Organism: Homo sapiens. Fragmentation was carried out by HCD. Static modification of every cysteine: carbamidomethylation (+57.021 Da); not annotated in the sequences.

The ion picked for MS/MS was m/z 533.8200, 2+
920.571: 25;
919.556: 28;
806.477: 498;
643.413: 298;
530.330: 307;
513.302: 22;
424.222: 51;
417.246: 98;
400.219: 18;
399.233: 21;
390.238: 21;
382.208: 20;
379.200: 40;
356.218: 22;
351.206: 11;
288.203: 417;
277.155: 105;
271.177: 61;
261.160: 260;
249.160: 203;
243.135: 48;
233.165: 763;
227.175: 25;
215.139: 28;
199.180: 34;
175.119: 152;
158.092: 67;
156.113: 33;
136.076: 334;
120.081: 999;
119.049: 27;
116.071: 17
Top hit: FLYLIELR (near certain, 99%)
Modifications: none; Precursor neutral mass: 1065.625 Da; Stretches of unproven order: none
Peak identities: y1 (175.119), y2 (288.203), y3 (417.246), y4 (530.330), y5 (643.413), y6 (806.477), y7 (919.556), b2 (261.160), b3 (424.222), y1-NH3 (158.092), y2-NH3 (271.177), y3-H2O (399.233), y3-NH3 (400.219), y4-NH3 (513.302), a2 (233.165), internal LI-CO (199.180), internal IE-CO (215.139), internal LI (227.175), internal IE (243.135), internal LY-CO (249.160), internal LY (277.155), internal LIE (356.218), internal LYL (390.238), imm F (120.081), imm Y (136.076)